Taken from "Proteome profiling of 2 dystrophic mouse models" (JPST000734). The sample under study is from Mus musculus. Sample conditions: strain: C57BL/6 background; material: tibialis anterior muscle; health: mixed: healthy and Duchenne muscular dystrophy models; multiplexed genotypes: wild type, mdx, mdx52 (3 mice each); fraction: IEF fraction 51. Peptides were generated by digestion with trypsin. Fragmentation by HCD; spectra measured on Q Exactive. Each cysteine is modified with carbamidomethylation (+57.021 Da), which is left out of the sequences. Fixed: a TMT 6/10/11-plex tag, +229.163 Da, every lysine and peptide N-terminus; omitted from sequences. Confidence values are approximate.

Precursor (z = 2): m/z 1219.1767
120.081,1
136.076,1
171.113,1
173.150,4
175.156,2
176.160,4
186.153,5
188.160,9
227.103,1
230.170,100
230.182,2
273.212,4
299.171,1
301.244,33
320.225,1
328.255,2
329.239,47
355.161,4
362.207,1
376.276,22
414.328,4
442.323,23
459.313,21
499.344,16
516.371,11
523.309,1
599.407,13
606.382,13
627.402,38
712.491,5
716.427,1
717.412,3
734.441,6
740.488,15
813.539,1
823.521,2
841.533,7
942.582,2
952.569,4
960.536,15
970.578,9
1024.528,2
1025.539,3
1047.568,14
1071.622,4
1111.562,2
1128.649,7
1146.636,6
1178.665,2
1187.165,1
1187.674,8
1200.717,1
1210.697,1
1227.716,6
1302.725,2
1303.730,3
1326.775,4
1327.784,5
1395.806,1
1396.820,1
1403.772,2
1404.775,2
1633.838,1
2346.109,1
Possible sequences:
- VLGQLTETGVVSPEQFM[Oxidation]K, 99%
PTMs: oxidation on M17 | Elemental formula: C103[13C]8H183N23[15N]2O33S | Precursor error: +2.0 ppm | Matched intensity: 87% | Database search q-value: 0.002 | Taxon: Mus musculus
Assigned peaks: 120.081 (imm(F)) | 171.113 (int LG) | 227.103 (int PE) | 230.170 (intact tag) | 299.171 (int LGQ) | 301.244 (a1) | 329.239 (b1) | 355.161 (int PEQ) | 376.276 (y1) | 414.328 (a2) | 442.323 (b2) | 459.313 (y2-CH4SO) | 499.344 (b3) | 523.309 (y2) | 599.407 (a4) | 606.382 (y3-CH4SO) | 627.402 (b4) | 712.491 (a5) | 734.441 (y4-CH4SO) | 740.488 (b5) | 813.539 (a6) | 823.521 (b6-H2O) | 841.533 (b6) | 942.582 (a7) | 952.569 (b7-H2O) | 960.536 (y6-CH4SO) | 970.578 (b7) | 1024.528 (y6) | 1047.568 (y7-CH4SO) | 1071.622 (b8) | 1111.562 (y7) | 1128.649 (b9) | 1146.636 (y8-CH4SO) | 1210.697 (b10-NH3) | 1227.716 (b10) | 1302.725 (y10-CH4SO) | 1326.775 (b11) | 1327.784 (b11 isotope) | 1395.806 (b12-H2O) | 1396.820 (b12-H2O isotope) | 1403.772 (y11-CH4SO) | 1404.775 (y11-CH4SO isotope)